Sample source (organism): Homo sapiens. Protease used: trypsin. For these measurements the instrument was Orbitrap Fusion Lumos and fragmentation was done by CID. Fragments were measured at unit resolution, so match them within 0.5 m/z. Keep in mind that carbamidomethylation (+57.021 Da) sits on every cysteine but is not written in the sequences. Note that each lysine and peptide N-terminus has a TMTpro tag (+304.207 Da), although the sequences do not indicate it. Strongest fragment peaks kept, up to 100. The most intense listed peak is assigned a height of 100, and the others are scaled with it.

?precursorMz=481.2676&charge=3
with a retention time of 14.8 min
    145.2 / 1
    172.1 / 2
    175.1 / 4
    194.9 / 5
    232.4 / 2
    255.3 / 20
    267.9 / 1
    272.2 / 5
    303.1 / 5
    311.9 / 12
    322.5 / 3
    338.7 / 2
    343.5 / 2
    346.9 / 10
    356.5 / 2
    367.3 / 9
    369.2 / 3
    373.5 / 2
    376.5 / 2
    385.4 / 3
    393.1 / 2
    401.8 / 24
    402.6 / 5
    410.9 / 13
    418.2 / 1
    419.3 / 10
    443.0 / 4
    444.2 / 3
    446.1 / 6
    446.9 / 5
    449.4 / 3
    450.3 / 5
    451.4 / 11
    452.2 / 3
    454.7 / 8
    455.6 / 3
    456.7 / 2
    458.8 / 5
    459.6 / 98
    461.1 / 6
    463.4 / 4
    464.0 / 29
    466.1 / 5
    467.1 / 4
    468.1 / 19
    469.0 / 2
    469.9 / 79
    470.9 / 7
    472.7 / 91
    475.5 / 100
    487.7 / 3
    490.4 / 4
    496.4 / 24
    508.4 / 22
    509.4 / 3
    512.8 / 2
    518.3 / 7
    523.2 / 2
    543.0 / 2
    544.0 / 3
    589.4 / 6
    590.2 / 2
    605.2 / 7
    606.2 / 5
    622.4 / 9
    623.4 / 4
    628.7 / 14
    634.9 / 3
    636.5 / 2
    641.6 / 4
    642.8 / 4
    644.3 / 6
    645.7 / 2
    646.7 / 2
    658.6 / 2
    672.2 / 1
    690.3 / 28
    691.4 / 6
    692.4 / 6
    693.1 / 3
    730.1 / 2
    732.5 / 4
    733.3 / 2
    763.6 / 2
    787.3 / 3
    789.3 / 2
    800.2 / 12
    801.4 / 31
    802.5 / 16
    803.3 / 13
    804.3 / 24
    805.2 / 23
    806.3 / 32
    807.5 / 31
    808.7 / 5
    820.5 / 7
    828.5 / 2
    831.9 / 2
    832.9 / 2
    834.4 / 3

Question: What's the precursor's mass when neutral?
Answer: From (m/z − 1.00728) × 3 we get 1440.781 Da.

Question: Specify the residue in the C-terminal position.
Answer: K, lysine.

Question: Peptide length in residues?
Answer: 8 residues.

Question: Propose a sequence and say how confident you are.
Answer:
1) NADSQNGK [almost certain, 99%]

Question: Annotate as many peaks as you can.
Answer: 311.9 y3²⁺ | 346.9 b4²⁺ | 401.8 b5-H2O²⁺ | 419.3 b1 or y5²⁺ | 451.4 y1 | 452.2 y1 M+1 | 468.1 b6²⁺ or y6-H2O²⁺ | 475.5 precursor-H2O³⁺ | 496.4 b7²⁺ | 508.4 y2 | 509.4 y2 M+1 | 622.4 y3 | 623.4 y3 M+1 | 820.5 b5

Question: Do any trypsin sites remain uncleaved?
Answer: No missed cleavages.

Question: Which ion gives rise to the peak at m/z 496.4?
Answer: That's b7²⁺ at m/z 496.4, in other words the first 7 residues (NADSQNG), charge 2+.

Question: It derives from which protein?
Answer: UDP-N-acetylhexosamine pyrophosphorylase (UAP1, Q16222), residues 408 to 415.

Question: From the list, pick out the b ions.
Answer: b4, b5 and b7.